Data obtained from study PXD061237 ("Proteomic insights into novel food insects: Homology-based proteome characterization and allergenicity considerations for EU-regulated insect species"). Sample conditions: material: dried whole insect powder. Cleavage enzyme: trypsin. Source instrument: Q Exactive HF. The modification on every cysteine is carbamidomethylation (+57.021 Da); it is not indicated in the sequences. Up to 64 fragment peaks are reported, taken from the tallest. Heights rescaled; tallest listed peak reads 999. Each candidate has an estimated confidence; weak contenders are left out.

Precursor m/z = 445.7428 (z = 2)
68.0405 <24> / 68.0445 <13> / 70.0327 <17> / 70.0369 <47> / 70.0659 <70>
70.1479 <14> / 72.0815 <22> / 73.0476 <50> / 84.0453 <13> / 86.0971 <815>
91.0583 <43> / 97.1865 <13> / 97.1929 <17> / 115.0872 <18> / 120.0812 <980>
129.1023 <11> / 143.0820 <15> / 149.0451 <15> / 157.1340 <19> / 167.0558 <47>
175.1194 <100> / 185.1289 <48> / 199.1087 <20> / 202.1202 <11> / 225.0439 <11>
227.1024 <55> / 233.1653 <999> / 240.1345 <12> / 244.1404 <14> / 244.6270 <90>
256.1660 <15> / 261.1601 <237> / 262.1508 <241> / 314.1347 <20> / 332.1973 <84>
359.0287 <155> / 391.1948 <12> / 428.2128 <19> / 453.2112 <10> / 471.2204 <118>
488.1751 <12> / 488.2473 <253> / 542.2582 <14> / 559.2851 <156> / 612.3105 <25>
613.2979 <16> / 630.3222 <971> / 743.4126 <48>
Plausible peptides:
#1 FIAAPESR, 0.99
PTMs: none | Elemental formula: C40H63N11O12 | Theoretical neutral mass: 889.4658 Da | Mass error: +5.9 ppm | Share of listed intensity explained: 91% | Bonds covered: 7 of 7 | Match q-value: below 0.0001 | Source protein: Vitellogenin A (VgA, A0A1L5LBJ0) | Residues: 659-666 | Observed mass: 889.471 Da | Order taken from the database: none
Fragment matches: 233.1653 (a2); 120.0812 (immonium F); 630.3222 (y6); 86.0971 (immonium L/I); 488.2473 (y4); 262.1508 (y2); 261.1601 (b2); 559.2851 (y5); 471.2204 (y4-NH3); 175.1194 (y1); 244.6270 (y4^2+); 332.1973 (b3); 70.0659 (immonium P); 227.1024 (internal PE); 743.4126 (y7); 185.1289 (internal IA); 612.3105 (y6-H2O); 314.1347 (internal PES); 199.1087 (internal PE-CO); 157.1340 (internal IA-CO); 115.0872 (internal AA-CO); 613.2979 (y6-NH3); 143.0820 (internal AA); 256.1660 (internal IAA); 542.2582 (y5-NH3); 244.1404 (y2-H2O); 84.0453 (immonium E-H2O); 391.1948 (y3); 240.1345 (internal AAP)